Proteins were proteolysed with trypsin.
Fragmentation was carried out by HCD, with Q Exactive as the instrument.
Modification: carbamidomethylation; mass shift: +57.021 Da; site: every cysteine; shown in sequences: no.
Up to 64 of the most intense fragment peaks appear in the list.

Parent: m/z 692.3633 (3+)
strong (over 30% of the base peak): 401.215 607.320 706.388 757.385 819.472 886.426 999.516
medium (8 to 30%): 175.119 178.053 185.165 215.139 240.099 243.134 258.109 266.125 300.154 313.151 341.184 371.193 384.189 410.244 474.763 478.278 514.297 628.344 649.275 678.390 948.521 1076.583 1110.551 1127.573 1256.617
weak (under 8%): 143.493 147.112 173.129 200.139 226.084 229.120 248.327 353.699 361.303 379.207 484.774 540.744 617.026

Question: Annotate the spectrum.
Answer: 175.119 -> y(1) +R, 401.215 -> y(3) +PE, 514.297 -> y(4) +L, 628.344 -> y(5) +N, 757.385 -> y(6) +E, 886.426 -> y(7) +E, 999.516 -> y(8) +L, 1127.573 -> y(9) +Q, 1256.617 -> y(10) +E, 266.125 -> b(2) +HQ, 379.207 -> b(3) +L, 478.278 -> b(4) +V, 607.320 -> b(5) +E, 706.388 -> b(6) +V, 353.699 -> b(6)^2, 819.472 -> b(7) +I, 410.244 -> b(7)^2, 948.521 -> b(8) +E, 474.763 -> b(8)^2, 1076.583 -> b(9) +Q, 384.189 -> y(3)-17, 1110.551 -> y(9)-17, 678.390 -> a(6), 215.139 -> internal IE-28, 229.120 -> internal VE, 240.099 -> internal EQ-18, 243.134 -> internal IE, 258.109 -> internal EQ, 371.193 -> internal IEQ

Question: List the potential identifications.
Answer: {"HQLVEVIEQLEENLPER": "99%"}

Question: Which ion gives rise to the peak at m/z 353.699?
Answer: Peak at m/z 353.699, assigned b(6)^2: the first 6 residues (HQLVEV), charge 2+.